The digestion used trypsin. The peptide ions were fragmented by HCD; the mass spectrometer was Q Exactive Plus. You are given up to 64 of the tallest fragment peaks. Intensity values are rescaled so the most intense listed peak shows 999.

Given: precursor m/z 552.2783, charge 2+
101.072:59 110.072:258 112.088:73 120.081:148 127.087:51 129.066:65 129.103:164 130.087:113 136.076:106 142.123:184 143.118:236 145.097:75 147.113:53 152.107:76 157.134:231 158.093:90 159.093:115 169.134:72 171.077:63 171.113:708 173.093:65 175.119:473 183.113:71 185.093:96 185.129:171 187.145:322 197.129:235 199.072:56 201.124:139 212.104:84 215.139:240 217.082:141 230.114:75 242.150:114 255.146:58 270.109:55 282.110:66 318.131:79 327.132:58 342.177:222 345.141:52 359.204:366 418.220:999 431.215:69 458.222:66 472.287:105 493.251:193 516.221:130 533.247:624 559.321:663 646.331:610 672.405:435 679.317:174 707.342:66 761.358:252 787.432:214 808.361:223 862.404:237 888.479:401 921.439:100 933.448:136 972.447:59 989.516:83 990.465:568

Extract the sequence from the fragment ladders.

At charge 2+, a precursor m/z of 552.2783 gives a neutral mass of 1102.542 Da.

y ladder (C-terminus first), start = water + proton (19.018):
y1 175.119: +156.101 = R
y3 418.220: +243.101 = a gap that may be D + Q, or E + N, or G + W (this step gives no order)
y4 533.247: +115.027 = D
y5 646.331: +113.084 = L/I
y6 761.358: +115.027 = D
y7 862.404: +101.046 = T
y8 933.448: +71.044 = A
y9 990.465: +57.017 = G
Interval from the last y ion to the full peptide (MH+): 113.08 = L/I

Starting from a proton (1.007), the b series reads from the N-terminus:
b2 171.113: +170.106 = a gap that may be A + V, or G + L/I (this step gives no order)
b3 242.150: +71.037 = A
b5 458.222: +216.072 = a gap that may be D + T, or E + S (this step gives no order)

Putting the steps together: LGATDLD[243.101 Da]R. This is not a full sequence. Mass does not tell L from I, so L stands for either.

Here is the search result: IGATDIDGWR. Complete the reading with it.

243.101: GW, 243.101 by calculation
The peptide's calculated mass is 1102.541 Da.

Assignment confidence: very strong, 99%
Fragment ions: 101.072 int. GA-CO, 112.088 imm(R-NH3), 129.066 int. GA, 143.118 a2, 145.097 int. AT-CO, 158.093 y1-NH3, 159.093 imm(W), 171.113 b2, 173.093 int. AT, 175.119 y1, 199.072 int. TD-H2O, 212.104 int. GAT-H2O, 217.082 int. TD, 230.114 int. GAT, 242.150 b3, 345.141 int. GATD, 418.220 y3, 458.222 b5, 516.221 y4-NH3, 533.247 y4, 646.331 y5, 761.358 y6, 862.404 y7, 933.448 y8, 972.447 y9-H2O, 990.465 y9
Likely co-fragmented peptide: LTTDISIPSR, charge 2, m/z 551.81; its peaks: 215.139 b2, 359.204 y3, 431.215 b4, 472.287 y4, 559.321 y5, 672.405 y6, 787.432 y7, 888.479 y8